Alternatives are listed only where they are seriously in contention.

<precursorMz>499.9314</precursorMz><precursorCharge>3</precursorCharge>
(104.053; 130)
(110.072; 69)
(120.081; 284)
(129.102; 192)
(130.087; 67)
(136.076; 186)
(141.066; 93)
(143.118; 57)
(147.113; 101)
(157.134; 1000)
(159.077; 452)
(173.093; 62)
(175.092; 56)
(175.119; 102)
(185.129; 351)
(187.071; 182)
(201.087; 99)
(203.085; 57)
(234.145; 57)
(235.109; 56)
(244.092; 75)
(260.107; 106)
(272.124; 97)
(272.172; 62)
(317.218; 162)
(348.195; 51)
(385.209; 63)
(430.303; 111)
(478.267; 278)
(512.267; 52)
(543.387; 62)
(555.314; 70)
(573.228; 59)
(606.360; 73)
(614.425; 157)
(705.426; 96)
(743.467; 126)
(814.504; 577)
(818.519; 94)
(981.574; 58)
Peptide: DAGAMAYLVKPFSK [high]
Elemental formula: C69H108N16O19S; Theoretical neutral mass: 1496.7697 Da; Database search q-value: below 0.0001; From protein: Response regulator (OGH68_08680, A0ABY6I3J7); Location: 115-128; Species: Streptomyces peucetius
Peak labels: 147.11: y1 +K | 234.15: y2 +S | 478.27: y4 +PF | 606.36: y5 +K | 705.43: y6 +V | 818.52: y7 +L | 981.57: y8 +Y | 187.07: b2 +DA | 244.09: b3 +G | 129.10: y1-H2O | 130.09: y1-NH3 | 159.08: a2 | 260.11: GAM internal | 348.20: AYL internal | 104.05: M immonium | 120.08: F immonium | 136.08: Y immonium

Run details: Taxon: Streptomyces peucetius subsp. caesius. Peptides were produced with trypsin as the protease. Which instrument and fragmentation? Q Exactive HF and HCD.